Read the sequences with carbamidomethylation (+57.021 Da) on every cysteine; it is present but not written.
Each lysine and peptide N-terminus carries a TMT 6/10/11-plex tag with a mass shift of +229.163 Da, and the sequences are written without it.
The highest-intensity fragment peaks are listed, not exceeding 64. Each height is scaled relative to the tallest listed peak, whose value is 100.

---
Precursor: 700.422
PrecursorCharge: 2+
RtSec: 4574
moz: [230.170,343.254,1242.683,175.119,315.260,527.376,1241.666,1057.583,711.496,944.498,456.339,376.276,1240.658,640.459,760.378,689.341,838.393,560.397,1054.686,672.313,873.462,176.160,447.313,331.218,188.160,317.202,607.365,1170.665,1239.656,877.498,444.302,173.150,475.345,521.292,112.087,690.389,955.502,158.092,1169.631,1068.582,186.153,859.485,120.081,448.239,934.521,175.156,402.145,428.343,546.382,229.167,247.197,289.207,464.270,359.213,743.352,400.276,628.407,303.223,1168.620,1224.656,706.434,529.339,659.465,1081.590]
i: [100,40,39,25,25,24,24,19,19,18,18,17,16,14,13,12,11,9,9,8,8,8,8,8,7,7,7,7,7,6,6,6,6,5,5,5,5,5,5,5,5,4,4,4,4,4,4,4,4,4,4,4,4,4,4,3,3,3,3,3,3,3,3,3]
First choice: LLAIAPSGCLR
How sure: probable, 90%
Order taken from the database: P6-L10
Peaks accounted for:
  112.087 R-NH3 immonium
  158.092 y1-NH3
  175.119 y1
  230.170 whole tag
  315.260 a1
  343.254 b1
  402.145 internal PSGC
  428.343 a2
  456.339 b2
  527.376 b3
  640.459 b4
  672.313 y6-NH3
  689.341 y6
  711.496 b5
  743.352 y7-NH3
  760.378 y7
  873.462 y8
  944.498 y9
  1057.583 y10
Further peaks fit a co-eluting peptide: TIYVGNLSFR [z=2] - b2 444.302, b3 607.365, b4 706.434, b6 877.498, y8 955.502, y9 1068.582

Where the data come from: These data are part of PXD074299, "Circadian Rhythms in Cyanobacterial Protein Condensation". The sample derives from Synechococcus elongatus PCC 7942 = FACHB-805. Experimental condition: strain: PCC 7942; time: dusk; extract: insoluble pellet fraction. Protein cleavage by trypsin. Note that the data were acquired on Orbitrap Fusion Lumos with HCD fragmentation.